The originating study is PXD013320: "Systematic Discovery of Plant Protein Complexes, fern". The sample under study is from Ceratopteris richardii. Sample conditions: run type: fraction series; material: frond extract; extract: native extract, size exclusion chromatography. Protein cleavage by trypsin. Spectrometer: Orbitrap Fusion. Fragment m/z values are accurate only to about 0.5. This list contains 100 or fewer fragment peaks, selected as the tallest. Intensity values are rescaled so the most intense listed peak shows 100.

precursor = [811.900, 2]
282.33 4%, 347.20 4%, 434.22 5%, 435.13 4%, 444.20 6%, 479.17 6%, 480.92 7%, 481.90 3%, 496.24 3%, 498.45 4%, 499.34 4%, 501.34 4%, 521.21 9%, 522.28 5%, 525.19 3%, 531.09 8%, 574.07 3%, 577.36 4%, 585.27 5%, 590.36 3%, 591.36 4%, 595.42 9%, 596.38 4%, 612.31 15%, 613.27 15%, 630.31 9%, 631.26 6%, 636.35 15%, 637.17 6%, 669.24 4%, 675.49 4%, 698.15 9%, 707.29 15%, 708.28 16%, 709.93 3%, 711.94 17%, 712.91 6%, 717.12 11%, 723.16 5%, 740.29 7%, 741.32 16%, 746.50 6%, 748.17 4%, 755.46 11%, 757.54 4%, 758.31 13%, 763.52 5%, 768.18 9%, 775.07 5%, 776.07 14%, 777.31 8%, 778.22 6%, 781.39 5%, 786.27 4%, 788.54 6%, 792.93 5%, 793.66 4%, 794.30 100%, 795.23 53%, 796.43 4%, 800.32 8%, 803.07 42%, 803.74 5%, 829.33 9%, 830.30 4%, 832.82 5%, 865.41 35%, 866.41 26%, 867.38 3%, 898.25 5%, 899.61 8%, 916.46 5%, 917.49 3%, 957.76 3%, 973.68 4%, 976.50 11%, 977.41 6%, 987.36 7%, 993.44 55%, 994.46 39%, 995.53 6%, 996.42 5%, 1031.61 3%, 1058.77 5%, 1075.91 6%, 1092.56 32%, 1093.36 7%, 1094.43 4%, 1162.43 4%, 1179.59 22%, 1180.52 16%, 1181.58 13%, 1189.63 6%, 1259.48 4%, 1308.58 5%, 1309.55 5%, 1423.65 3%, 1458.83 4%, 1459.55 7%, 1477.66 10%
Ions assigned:
* 347.20 = y3
* 434.22 = y4
* 521.21 = y5
* 636.35 = y6
* 707.29 = y7
* 794.30 = y8
* 865.41 = y9
* 993.44 = y10
* 1092.56 = y11
* 1179.59 = y12
* 1308.58 = y13
* 711.94 = y14^2
* 755.46 = y15^2
* 444.20 = b4
* 531.09 = b5
* 630.31 = b6
* 758.31 = b7
* 829.33 = b8
* 916.46 = b9
* 987.36 = b10
* 1189.63 = b12
* 976.50 = y10-NH3
* 612.31 = b6-H2O
* 740.29 = b7-H2O
* 741.32 = b7-NH3
* 1259.48 = b13-NH3
* 1459.55 = b15-NH3
* 803.07 = prec-H2O^2
* 637.17 = y6 M+1
* 795.23 = y8 M+1
* 830.30 = b8 M+1
* 917.49 = b9 M+1
* 977.41 = y10-NH3 M+1
* 994.46 = y10 M+1
* 1180.52 = y12 M+1
* 1309.55 = y13 M+1
Assignment: LSNESVQASADSSSIK [0.99]
Matched intensity: 62%
Backbone bonds with an ion: 13 of 15
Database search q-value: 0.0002
Protein: phosphoglucomutase (alpha-D-glucose-1,6-bisphosphate-dependent) (KP509_39G013100, A0A8T2PY76)
Species: Ceratopteris richardii